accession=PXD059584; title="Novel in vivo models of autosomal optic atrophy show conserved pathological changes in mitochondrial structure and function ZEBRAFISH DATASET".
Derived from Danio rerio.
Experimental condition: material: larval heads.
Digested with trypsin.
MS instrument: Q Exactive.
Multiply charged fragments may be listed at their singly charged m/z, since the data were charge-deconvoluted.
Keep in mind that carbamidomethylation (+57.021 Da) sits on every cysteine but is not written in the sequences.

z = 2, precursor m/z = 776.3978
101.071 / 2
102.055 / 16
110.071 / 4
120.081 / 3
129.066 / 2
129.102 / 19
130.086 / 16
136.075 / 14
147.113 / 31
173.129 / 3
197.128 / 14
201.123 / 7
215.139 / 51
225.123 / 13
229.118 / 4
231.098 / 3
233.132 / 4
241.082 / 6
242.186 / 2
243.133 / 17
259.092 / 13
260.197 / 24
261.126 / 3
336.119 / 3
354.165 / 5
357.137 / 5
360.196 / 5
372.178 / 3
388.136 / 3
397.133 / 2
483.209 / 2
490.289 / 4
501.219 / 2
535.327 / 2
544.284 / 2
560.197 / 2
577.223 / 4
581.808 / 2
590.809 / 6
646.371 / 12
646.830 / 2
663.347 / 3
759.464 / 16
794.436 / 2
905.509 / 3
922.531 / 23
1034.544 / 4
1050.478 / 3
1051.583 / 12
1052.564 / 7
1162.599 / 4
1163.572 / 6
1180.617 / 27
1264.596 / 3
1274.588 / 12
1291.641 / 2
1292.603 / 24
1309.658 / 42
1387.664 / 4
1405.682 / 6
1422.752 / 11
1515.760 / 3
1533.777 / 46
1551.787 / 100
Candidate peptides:
1. ELEEEYLRTELK (prob. 0.99)
Chemical formula: C68H110N16O25
Error: -1.1 ppm
Intensity explained: 79%
Bond coverage: 10 of 11
From protein: Coactosin-like protein (cotl1, Q6PFT7)
Residues: 119-130
Organism: Danio rerio
Precursor neutral mass: 1550.781 Da
Fragment ions:
| m/z | ion |
|---|---|
| 102.055 | a1 |
| 129.102 | y1-H2O |
| 130.086 | y1-NH3 |
| 136.075 | imm. Y |
| 147.113 | y1 |
| 215.139 | a2 |
| 225.123 | b2-H2O |
| 231.098 | TE internal |
| 241.082 | EE-H2O internal |
| 242.186 | y2-H2O |
| 243.133 | b2 |
| 259.092 | EE internal |
| 260.197 | y2 |
| 354.165 | b3-H2O |
| 372.178 | b3 |
| 388.136 | EEE internal |
| 483.209 | b4-H2O |
| 490.289 | y4 |
| 501.219 | b4 |
| 581.808 | y9-H2O++ |
| 590.809 | y9++ |
| 646.830 | y10-NH3++ |
| 759.464 | y6 |
| 905.509 | y7-NH3 |
| 922.531 | y7 |
| 1034.544 | y8-NH3 |
| 1051.583 | y8 |
| 1162.599 | y9-H2O |
| 1163.572 | b9 |
| 1180.617 | y9 |
| 1264.596 | a10 |
| 1274.588 | b10-H2O |
| 1291.641 | y10-H2O |
| 1292.603 | b10 |
| 1309.658 | y10 |
| 1387.664 | b11-H2O |
| 1405.682 | b11 |
| 1422.752 | y11 |
| 1551.787 | parent |